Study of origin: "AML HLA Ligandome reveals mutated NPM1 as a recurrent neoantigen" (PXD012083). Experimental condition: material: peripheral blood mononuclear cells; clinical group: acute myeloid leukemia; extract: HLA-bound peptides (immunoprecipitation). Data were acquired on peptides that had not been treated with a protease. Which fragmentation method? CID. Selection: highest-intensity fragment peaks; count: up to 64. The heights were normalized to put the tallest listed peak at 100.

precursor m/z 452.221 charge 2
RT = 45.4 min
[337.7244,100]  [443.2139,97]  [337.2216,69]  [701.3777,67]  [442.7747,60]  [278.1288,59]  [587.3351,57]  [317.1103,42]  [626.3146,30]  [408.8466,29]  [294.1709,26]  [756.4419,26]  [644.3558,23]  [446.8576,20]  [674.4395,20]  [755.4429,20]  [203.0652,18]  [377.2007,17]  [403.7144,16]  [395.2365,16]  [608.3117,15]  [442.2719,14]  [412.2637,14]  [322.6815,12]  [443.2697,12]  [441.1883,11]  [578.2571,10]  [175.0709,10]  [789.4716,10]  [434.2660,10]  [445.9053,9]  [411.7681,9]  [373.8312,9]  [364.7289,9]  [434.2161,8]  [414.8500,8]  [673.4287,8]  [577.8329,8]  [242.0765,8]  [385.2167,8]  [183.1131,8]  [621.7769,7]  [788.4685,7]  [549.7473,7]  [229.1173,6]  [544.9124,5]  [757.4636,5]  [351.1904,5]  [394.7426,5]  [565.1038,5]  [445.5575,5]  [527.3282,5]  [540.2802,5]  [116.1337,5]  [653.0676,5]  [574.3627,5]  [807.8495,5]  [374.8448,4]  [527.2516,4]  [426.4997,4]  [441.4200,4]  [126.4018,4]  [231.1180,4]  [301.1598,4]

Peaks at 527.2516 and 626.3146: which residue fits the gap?
Gap of 99.0630 observed, consistent with residue mass 99.0684 for valine (V).

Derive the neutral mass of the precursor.
The value is 902.427 Da, the product of (m/z − 1.00728) and 2.

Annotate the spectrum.
y_2 278.1288, y_3 377.2007, y_5 587.3351, y_5(2+) 294.1709, y_6 644.3558, y_6(2+) 322.6815, y_7 701.3777, y_7(2+) 351.1904, b_2 203.0652, b_4 317.1103, b_6 527.2516, b_7 626.3146, b_3-H2O 242.0765, a_2 175.0709, p-H2O(2+) 443.2139

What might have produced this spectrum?
DSGGPLVCR
Conf.: almost certain

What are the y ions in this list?
y2, y3, y5, y6 and y7.